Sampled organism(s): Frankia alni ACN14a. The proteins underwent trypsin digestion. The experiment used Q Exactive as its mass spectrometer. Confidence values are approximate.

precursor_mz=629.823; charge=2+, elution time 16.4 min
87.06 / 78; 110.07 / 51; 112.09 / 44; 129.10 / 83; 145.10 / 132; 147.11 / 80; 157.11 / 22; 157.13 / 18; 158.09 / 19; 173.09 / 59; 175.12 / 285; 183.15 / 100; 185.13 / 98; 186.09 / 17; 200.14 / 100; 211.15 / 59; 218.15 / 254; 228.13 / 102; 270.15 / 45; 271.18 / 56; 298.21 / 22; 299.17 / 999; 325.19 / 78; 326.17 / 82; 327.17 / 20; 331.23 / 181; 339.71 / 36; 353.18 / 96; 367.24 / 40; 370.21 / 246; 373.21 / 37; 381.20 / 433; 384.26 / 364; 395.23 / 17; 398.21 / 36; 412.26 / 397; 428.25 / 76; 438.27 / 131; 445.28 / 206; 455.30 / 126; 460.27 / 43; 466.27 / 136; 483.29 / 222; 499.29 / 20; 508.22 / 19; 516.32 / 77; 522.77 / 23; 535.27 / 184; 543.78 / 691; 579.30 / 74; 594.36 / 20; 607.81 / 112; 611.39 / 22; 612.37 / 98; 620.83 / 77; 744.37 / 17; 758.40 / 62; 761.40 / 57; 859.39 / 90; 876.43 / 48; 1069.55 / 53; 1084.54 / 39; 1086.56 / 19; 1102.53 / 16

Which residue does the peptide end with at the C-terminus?
Arginine (R)

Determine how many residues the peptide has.
It contains 11 residues.

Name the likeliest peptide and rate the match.
TAPIDTAERER
Certainty: 0.99
Could also be: none close

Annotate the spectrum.
175.12 [y1] | 460.27 [y3] | 761.40 [y6] | 381.20 [y6²⁺] | 876.43 [y7] | 1086.56 [y9] | 543.78 [y9²⁺] | 579.30 [y10²⁺] | 173.09 [b2] | 270.15 [b3] | 1084.54 [b10] | 157.11 [y1-H2O] | 158.09 [y1-NH3] | 744.37 [y6-NH3] | 859.39 [y7-NH3] | 1069.55 [y9-NH3] | 535.27 [y9-NH3²⁺] | 145.10 [a2] | 620.83 [p-H2O²⁺] | 326.17 [int(PID)] | 112.09 [R-NH3 immonium]

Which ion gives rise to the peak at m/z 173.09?
The m/z 173.09 peak is b2, meaning the first 2 residues (TA), charge 1+.

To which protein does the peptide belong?
YbjN domain-containing protein (FRAAL0949, Q0RS50), residues 2 to 12.

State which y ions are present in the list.
y1, y3, y6, y7, y9 and y10.

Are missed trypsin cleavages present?
1; cleavage was missed after R9.